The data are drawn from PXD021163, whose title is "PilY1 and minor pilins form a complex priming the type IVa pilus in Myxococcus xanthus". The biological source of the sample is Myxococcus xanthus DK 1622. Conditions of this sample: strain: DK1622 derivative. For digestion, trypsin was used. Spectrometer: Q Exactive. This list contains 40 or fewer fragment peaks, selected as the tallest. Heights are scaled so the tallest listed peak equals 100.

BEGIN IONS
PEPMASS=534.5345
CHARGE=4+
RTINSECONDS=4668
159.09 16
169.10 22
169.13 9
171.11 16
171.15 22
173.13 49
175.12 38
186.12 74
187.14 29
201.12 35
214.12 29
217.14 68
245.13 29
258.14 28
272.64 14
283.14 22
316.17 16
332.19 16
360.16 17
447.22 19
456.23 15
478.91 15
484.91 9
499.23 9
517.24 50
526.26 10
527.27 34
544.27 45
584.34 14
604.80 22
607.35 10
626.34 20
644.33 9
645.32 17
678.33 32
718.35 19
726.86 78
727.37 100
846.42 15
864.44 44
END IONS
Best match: NVSIGLVPFASWHTVASHGR
Match confidence: firm, 99%
Other candidates: none
Monoisotopic mass: 2134.1072 Da
Mass error: +0.8 ppm
Intensity explained: 62%
From protein: Lipoprotein (MXAN_4344, Q1D4A6)
Protein's organism: Myxococcus xanthus
Identified fragments:
159.09  imm. W
171.11  int(IG)
173.13  int(SI-CO)
175.12  y1+
186.12  a2+
201.12  int(SI)
214.12  b2+
217.14  int(PF-CO)
245.13  int(PF)
258.14  int(SIG)
283.14  b3-H2O+
316.17  int(PFA)
456.23  y4+
484.91  y13+++
527.27  y5+
584.34  b6+
604.80  y11++
626.34  y6+
678.33  y12++
718.35  y13-NH3++
726.86  y13++
864.44  y8+